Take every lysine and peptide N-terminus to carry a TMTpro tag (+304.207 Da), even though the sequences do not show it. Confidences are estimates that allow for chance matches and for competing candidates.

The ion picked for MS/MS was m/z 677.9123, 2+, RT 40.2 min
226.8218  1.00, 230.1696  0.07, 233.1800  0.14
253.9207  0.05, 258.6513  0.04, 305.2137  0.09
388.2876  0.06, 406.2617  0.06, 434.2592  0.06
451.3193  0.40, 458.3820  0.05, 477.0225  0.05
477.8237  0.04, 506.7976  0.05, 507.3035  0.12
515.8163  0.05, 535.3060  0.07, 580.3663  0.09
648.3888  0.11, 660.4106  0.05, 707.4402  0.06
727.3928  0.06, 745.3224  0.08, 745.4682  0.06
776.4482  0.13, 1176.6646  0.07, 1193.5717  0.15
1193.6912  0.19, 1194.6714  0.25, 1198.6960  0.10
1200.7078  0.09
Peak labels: 305.2137 (cleaved tag) | 406.2617 (b1) | 451.3193 (y1) | 507.3035 (a2) | 535.3060 (b2) | 648.3888 (b3) | 707.4402 (y4) | 776.4482 (b5)
ID: TELGAQK
Confidence: 95%
Alternative assignments: none in contention
Mods: only the fixed ones | Chemical formula: C47[13C]14H105N11[15N]4O18 | Monoisotopic mass: 1353.8113 Da | Error: -0.9 ppm | Cleavages seen: 5 of 6 | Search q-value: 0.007 | Protein match: tRNA dimethylallyltransferase (miaA, A0A162G420) | Taxon: Bdellovibrio bacteriovorus

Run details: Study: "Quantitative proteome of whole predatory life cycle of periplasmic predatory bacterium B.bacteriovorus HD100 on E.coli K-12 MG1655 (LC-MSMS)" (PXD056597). Sample from Bdellovibrio bacteriovorus HD100. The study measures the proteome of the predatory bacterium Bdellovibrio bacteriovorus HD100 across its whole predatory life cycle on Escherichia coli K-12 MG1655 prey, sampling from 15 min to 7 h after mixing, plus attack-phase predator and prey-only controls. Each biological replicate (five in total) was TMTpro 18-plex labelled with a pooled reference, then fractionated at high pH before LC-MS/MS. Conditions of this sample: strain: HD100 and K-12 MG1655; material: cell pellet; genotype: wild type; medium: Ca/HEPES buffer. enzyme=trypsin. Note that the instrument was Orbitrap Fusion Lumos.